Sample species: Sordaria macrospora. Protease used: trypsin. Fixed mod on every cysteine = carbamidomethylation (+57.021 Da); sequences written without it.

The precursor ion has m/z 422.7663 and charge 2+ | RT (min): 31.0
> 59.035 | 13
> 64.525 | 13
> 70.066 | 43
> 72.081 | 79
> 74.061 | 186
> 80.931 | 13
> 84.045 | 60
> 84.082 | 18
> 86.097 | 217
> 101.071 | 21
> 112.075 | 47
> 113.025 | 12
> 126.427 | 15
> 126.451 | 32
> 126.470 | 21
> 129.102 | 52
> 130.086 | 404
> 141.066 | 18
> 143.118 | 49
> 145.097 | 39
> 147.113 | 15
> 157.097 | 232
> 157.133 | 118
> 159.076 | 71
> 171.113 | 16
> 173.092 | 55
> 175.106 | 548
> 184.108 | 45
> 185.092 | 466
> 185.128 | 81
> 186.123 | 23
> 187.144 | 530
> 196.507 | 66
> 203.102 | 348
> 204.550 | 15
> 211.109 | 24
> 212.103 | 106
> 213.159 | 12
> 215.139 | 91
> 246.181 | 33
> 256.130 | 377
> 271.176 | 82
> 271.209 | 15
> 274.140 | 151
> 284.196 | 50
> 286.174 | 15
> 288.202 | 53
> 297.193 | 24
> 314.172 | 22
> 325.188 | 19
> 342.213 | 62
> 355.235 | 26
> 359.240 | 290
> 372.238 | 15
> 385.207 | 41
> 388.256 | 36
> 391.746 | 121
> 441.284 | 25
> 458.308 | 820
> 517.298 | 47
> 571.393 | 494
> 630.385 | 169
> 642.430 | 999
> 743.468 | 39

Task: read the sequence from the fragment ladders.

Precursor m/z 422.7663 at 2+ works out to 843.518 Da neutral mass.

Reading from the C-terminal end, the y series starts at water plus a proton (19.018):
y2 288.202: +269.184 = tentatively L/I + R, order unknown
y3 359.240: +71.038 = A
y4 458.308: +99.068 = V
y5 571.393: +113.085 = L/I
y6 642.430: +71.037 = A
y7 743.468: +101.038 = T
MH+ minus the last y ion: 101.06 = T

b ions: N-terminus first, starting mass one proton (1.007):
b2 203.102: +202.095 = tentatively A + M, or T + T, order unknown
b3 274.140: +71.038 = A

The steps fix TTALVA[269.184 Da], where a mass stands for residues that they leave open. Each L may be isoleucine.

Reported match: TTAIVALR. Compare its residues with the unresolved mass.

- LR: calculated 269.185, observed 269.184
Total: 843.518 Da calculated, 843.518 Da from the precursor.

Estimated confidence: 99%
Assigned peaks: imm(V) at 72.081 | a1 at 74.061 | imm(L/I) at 86.097 | internal VA-CO at 143.118 | internal TA-CO at 145.097 | internal AI-CO at 157.133 | internal VA at 171.113 | internal TA at 173.092 | a2 at 175.106 | b2-H2O at 185.092 | internal AI at 185.128 | b2 at 203.102 | internal IV at 213.159 | b3-H2O at 256.130 | y2-NH3 at 271.176 | b3 at 274.140 | internal AIV at 284.196 | internal TAI at 286.174 | y2 at 288.202 | y3-NH3 at 342.213 | internal AIVA at 355.235 | y3 at 359.240 | y7²⁺ at 372.238 | y4-NH3 at 441.284 | y4 at 458.308 | y5 at 571.393 | y6 at 642.430 | y7 at 743.468